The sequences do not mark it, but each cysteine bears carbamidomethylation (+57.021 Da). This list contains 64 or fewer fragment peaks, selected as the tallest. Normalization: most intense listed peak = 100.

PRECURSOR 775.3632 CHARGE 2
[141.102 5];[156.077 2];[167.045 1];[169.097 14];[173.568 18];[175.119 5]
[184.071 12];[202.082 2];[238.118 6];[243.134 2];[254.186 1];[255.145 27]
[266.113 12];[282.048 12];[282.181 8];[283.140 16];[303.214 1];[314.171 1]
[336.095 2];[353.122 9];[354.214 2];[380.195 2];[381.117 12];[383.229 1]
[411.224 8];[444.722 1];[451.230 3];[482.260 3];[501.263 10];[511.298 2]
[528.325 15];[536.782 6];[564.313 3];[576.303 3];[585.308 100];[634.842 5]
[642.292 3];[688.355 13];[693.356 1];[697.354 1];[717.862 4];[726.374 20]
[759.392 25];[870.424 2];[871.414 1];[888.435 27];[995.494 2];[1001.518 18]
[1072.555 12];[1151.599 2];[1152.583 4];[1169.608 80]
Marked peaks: 141.102 int PA-CO; 169.097 int PA; 175.119 y1; 184.071 b2-H3PO4; 243.134 int LE; 282.048 b2; 282.181 int PAL; 283.140 b3-H3PO4; 303.214 y2; 314.171 int ALE; 353.122 a3; 354.214 int PQK; 381.117 b3; 411.224 int PALE; 444.722 y7(2+); 451.230 b5-H3PO4; 482.260 int PALEA; 501.263 y8(2+); 511.298 y4-NH3; 528.325 y4; 536.782 y9(2+); 564.313 b6-H3PO4; 576.303 y10-H2O(2+); 585.308 y10(2+); 634.842 y11(2+); 642.292 int PALEAC; 688.355 y5; 693.356 b7-H3PO4; 726.374 parent-H3PO4(2+); 759.392 y6; 870.424 y7-H2O; 871.414 y7-NH3; 888.435 y7; 1001.518 y8; 1072.555 y9; 1151.599 y10-H2O; 1152.583 y10-NH3; 1169.608 y10
Putative peptide: S(+79.97)NVPALEACPQKR - confident
Modified residues: phosphorylation on S1
Molecular formula: C61H105N20O23PS
Theoretical neutral mass: 1548.7120 Da
Intensity explained: 85%
Precursor neutral mass: 1548.712 Da

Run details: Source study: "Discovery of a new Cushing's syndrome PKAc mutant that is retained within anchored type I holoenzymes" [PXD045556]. Species in the dataset: Escherichia coli and Homo sapiens. The sample: material: purified recombinant PKA catalytic subunit; genotype: PKAc W196G; method: nano-LC C18, Orbitrap Fusion, HCD DDA.